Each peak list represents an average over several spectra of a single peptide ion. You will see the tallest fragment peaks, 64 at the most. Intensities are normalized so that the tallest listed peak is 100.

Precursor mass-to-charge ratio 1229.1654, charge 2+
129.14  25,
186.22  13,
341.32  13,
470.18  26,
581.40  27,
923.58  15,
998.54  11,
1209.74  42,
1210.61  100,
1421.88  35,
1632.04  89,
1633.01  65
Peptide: DIEQLLNPISSQLFDQLVSIGK
Assignment confidence: uncertain
Not ruled out: nothing close
Identified fragments: 1421.88 y13, 1632.04 y15, 923.58 b8, 1210.61 b11, 129.14 y1-H2O, 186.22 y2-H2O, 341.32 b3-NH3, 581.40 b5-H2O, 1633.01 y15 M+1

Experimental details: Source organism: Zea mays. The spectra were recorded with HCD fragmentation. Fragment masses are of low resolution, good to about 0.5 m/z.